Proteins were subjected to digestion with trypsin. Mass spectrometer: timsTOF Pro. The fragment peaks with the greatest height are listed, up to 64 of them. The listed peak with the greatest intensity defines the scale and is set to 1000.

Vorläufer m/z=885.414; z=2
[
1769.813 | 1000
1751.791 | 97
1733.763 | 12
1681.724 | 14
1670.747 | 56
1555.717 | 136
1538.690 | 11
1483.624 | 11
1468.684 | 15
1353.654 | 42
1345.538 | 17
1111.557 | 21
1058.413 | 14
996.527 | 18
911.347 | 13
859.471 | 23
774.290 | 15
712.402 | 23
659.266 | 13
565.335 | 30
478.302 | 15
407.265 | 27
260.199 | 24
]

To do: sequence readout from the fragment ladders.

The precursor appears at m/z 885.414 with charge 2+; its neutral mass is 1768.813 Da.

y series, C-terminal end first, starting from the mass of water plus a proton (19.018):
y2 260.199: +241.181 = a gap that could be K + L/I
y3 407.265: +147.066 = F
y4 478.302: +71.037 = A
y5 565.335: +87.033 = S
y6 712.402: +147.067 = F
y7 859.471: +147.069 = F
y8 996.527: +137.056 = H
y9 1111.557: +115.030 = D
y11 1353.654: +242.097 = a gap that could be N + Q
y12 1468.684: +115.030 = D
y13 1555.717: +87.033 = S
y14 1670.747: +115.030 = D
MH+ - last y ion: 99.07 = V

The b series is read from the N-terminus and starts from a proton (1.007):
b 659.266: +658.259 = a stretch of undetermined residues
b 774.290: +115.024 = D
b 911.347: +137.057 = H
b 1058.413: +147.066 = F

Combined: VDSD{242.097}DHFFSAF{241.181}. These steps give only the mass of each gap.

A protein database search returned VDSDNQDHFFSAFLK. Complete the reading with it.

242.097 = NQ (calculated 242.102)
241.181 = LK (calculated 241.179)
Its calculated mass is 1768.806 Da, and the precursor gives 1768.813.

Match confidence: very high
Fragment annotation: y2 at 260.20, y3 at 407.27, y4 at 478.30, y5 at 565.34, b6 at 659.27, y6 at 712.40, b7 at 774.29, y7 at 859.47, b8 at 911.35, y8 at 996.53, b9 at 1058.41, y9 at 1111.56, b12-H2O at 1345.54, y11 at 1353.65, y12 at 1468.68, y13-NH3 at 1538.69, y13 at 1555.72, y14 at 1670.75, prec at 1769.81